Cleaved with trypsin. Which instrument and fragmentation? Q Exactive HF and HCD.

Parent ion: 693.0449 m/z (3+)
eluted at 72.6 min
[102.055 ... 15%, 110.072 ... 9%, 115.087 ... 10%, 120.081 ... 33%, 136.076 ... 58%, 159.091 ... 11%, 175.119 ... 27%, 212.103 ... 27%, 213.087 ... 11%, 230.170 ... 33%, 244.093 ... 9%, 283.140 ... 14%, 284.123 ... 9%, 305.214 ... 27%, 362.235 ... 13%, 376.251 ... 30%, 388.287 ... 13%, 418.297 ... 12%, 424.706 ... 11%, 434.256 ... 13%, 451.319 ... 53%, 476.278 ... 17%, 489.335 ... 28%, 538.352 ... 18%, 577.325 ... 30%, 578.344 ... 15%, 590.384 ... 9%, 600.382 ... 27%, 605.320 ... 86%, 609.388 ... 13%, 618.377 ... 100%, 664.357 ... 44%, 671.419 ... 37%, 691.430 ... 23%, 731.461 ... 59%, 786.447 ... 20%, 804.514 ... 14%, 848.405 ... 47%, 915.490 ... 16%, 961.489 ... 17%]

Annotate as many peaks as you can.
451.319 is y1 +K[+304.2071], 538.352 is y2 +S, 609.388 is y3 +A, 578.344 is b3 +[+304.2071]-VSS, 691.430 is b4 +I, 804.514 is b5 +L, 102.055 is imm. E, 136.076 is imm. Y, 305.214 is intact tag

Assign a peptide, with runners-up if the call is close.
{"[+304.2071]-VSSILNEEYEASK[+304.2071]": "90%"}

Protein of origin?
2-oxoglutarate dehydrogenase, mitochondrial (AT9943_LOCUS23167, A0A7G2FPY4), residues 554 to 566; it is shared, with other genes numbering 5.